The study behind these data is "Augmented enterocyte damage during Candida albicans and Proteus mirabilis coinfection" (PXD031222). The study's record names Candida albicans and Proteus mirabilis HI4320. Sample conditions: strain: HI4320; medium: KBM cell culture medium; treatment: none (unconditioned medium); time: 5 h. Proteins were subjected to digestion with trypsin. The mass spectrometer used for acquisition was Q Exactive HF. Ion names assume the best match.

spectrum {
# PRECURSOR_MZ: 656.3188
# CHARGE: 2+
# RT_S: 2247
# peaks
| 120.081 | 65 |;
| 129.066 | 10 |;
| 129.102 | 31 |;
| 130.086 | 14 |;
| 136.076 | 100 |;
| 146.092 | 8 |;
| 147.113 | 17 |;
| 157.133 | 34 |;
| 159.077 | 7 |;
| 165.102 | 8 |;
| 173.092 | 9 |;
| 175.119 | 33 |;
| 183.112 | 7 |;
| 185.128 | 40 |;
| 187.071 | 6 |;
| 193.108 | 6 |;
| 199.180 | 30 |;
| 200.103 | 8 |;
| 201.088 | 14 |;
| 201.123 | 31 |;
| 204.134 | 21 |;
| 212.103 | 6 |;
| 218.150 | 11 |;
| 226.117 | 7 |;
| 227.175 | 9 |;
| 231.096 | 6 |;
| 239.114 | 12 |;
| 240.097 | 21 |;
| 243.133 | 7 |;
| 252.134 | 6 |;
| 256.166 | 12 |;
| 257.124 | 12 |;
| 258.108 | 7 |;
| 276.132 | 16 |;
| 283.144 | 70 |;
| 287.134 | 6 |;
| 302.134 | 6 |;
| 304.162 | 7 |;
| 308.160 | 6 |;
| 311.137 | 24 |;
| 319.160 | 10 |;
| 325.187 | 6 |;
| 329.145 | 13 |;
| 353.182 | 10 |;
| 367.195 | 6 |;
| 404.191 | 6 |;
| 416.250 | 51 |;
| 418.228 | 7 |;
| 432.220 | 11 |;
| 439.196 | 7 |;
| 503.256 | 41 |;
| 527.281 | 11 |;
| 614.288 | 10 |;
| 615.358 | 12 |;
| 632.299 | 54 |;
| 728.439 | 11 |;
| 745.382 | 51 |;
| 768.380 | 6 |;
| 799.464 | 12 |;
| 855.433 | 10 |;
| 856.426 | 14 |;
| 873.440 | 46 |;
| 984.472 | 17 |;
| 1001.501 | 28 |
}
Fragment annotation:
ion	m/z
imm(F)	120.081
imm(Y)	136.076
int EA-28	173.092
y1	175.119
int AQ	200.103
int EA	201.088
int QE-18	240.097
int IE	243.133
int QQ	257.124
int QE	258.108
int FQ	276.132
a2	283.144
y2-17	287.134
y2	304.162
b2	311.137
int EAQ	329.145
int FQQ	404.191
y3	432.220
b3	439.196
y4	503.256
y5-18	614.288
y5	632.299
y6	745.382
y7-18	855.433
y7	873.440
y8-17	984.472
y8	1001.501
Plausible peptides: {"YFQQIEAQER": "almost certain, 99%"}
Monoisotopic mass: 1310.6255 Da | Intensity explained: 58% | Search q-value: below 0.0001 | Observed mass: 1310.623 Da